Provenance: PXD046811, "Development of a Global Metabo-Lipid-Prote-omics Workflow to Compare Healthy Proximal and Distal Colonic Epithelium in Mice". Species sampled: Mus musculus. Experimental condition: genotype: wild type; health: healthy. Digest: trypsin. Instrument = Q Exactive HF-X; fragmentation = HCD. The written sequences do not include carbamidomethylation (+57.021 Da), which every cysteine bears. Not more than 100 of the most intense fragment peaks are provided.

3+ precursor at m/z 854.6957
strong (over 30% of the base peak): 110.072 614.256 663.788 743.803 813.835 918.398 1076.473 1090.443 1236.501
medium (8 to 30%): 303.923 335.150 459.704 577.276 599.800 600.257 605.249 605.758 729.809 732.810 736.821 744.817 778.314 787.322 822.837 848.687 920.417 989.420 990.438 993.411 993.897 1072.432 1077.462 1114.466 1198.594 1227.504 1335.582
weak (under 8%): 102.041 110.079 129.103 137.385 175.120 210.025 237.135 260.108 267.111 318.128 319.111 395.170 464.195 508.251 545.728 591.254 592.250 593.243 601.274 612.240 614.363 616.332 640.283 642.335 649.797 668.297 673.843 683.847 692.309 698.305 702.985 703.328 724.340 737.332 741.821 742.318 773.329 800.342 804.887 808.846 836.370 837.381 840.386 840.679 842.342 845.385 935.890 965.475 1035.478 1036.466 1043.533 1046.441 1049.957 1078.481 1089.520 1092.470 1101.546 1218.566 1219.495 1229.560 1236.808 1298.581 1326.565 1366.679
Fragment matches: 175.12 (y1); 335.15 (y2); 464.20 (y3); 577.28 (y4); 692.31 (y5); 918.40 (y7); 459.70 (y7(2+)); 989.42 (y8); 1076.47 (y9); 1236.50 (y10); 1335.58 (y11); 668.30 (y11(2+)); 736.82 (y12(2+)); 612.24 (b6); 842.34 (b8); 1090.44 (b10); 545.73 (b10(2+)); 1227.50 (b11); 614.26 (b11(2+)); 1326.57 (b12); 663.79 (b12(2+)); 743.80 (b13(2+)); 787.32 (b14(2+)); 822.84 (b15(2+)); 935.89 (b17(2+)); 993.41 (b18(2+)); 1049.96 (b19(2+)); 1114.47 (b20(2+)); 318.13 (y2-17); 1219.50 (y10-17); 1072.43 (b10-18); 605.25 (b11-18(2+)); 778.31 (b14-18(2+)); 813.84 (b15-18(2+)); 1298.58 (a12); 848.69 (p-18(3+)); 237.14 (internal HV); 260.11 (internal VC); 110.07 (H immonium)
Candidate sequences:
1. EN(-nh3)GGDRETFTHVCSAPEDIECR [65%]
Observed mass: 2561.065 Da